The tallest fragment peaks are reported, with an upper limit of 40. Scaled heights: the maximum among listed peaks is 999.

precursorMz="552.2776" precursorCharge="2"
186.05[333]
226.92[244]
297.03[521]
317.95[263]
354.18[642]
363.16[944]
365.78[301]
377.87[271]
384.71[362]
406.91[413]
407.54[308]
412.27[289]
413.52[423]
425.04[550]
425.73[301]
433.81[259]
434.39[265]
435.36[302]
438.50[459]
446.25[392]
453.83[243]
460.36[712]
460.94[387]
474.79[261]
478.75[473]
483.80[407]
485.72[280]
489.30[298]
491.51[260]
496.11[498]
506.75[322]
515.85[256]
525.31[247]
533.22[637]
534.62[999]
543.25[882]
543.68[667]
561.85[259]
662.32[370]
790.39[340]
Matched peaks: b2 at 186.05; y3 at 363.16; y4 at 434.39; y5 at 533.22; parent-18^2 at 543.25; y6 at 662.32; y8 at 790.39
Peptide: QGQGAEVASTR - very high, 99%
Elemental formula: C43H74N16O18 | Error: +3.6 ppm | Matched intensity: 23% | Protein match: Large ribosomal subunit protein uL4 (rpl4, A9A5J3) | Residues: 84-94 | Taxon: Nitrosopumilus maritimus | Order taken from the database: Q1-G2, G4-A5, S9-R11

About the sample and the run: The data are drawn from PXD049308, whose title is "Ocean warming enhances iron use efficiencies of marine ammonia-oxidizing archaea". The origin of the sample is Nitrosopumilus maritimus SCM1. Conditions of this sample: strain: SCM1; material: whole cells; medium: trace metal clean medium with 1 mM ammonia. The proteins were cleaved with trypsin. Instrument | Orbitrap Fusion. Fragment tolerance: 0.5 m/z.